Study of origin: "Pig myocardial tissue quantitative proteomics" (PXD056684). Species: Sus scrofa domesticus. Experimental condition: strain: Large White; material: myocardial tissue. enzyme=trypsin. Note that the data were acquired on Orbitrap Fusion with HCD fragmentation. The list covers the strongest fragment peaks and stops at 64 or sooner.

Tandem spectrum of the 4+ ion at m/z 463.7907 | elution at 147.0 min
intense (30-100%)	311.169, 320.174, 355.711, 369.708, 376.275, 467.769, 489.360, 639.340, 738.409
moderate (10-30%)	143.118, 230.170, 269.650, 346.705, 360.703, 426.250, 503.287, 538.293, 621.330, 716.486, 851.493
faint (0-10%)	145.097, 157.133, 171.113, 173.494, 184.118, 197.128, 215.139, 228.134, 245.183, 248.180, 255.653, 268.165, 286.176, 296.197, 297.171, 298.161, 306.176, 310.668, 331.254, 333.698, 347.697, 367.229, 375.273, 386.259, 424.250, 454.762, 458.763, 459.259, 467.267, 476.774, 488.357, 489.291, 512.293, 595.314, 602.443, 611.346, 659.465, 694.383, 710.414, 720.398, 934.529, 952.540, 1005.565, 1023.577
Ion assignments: int(LG-CO) 143.118 | int(LG) 171.113 | b1++ 184.118 | int(LT-H2O) 197.128 | int(LT) 215.139 | int(LGG) 228.134 | whole tag 230.170 | y2++ 245.183 | int(LTA-H2O) 268.165 | b3++ 269.650 | int(LTA) 286.176 | b4-H2O++ 311.169 | b4++ 320.174 | b5-H2O++ 360.703 | b1 367.229 | b5++ 369.708 | y1 376.275 | b2 424.250 | b6++ 426.250 | b7-H2O++ 467.769 | b7++ 476.774 | y2 489.360 | b8-H2O++ 503.287 | b8++ 512.293 | b3 538.293 | y3 602.443 | a4 611.346 | b4-H2O 621.330 | b4 639.340 | y4 659.465 | a5 710.414 | y5 716.486 | b5-H2O 720.398 | b5 738.409 | b6 851.493 | b7-H2O 934.529 | b7 952.540 | b8-H2O 1005.565 | b8 1023.577
Match: (+229.16)-HGNTVLTALGGILK(+229.16)
Posterior probability: 0.99
Formula: C78[13C]8H148N20[15N]2O22 | Monoisotopic mass: 1851.1348 Da | Explained intensity: 85% | Order taken from the database: none